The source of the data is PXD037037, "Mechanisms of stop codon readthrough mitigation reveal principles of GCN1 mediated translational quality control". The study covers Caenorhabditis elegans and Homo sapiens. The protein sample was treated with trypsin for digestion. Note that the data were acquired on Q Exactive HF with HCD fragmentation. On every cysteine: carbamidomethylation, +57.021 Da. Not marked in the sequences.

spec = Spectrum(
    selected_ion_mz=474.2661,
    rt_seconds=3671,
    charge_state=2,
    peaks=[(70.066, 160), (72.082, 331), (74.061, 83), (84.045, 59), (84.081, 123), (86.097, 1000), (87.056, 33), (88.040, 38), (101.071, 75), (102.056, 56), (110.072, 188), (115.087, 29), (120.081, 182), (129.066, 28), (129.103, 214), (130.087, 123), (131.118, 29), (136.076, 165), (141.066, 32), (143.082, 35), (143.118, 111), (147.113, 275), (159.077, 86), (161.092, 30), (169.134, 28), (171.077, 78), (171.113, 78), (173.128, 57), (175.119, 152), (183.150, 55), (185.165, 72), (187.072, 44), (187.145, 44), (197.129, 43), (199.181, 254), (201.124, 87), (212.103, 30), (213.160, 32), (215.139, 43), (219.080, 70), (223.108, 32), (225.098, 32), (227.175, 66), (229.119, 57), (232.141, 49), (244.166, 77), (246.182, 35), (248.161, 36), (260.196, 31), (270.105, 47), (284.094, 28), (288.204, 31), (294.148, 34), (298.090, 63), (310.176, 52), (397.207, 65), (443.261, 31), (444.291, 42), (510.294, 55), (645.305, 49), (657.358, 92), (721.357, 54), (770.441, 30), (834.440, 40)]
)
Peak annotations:
* 147.113 = y1
* 294.148 = y2
* 721.357 = y6
* 834.440 = y7
* 227.175 = b2
* 129.103 = y1-H2O
* 130.087 = y1-NH3
* 657.358 = y6-CH4SO
* 770.441 = y7-CH4SO
* 199.181 = a2
* 84.045 = immonium E-H2O
* 84.081 = immonium K-NH3
* 86.097 = immonium L/I
* 101.071 = immonium Q
* 102.056 = immonium E
Suggested sequence: LLGIQEM(+15.99)K, probability 0.95
Bond coverage: 4 of 7
Source protein: Probable rRNA-processing protein EBP2 homolog (C18A3.3, Q09958)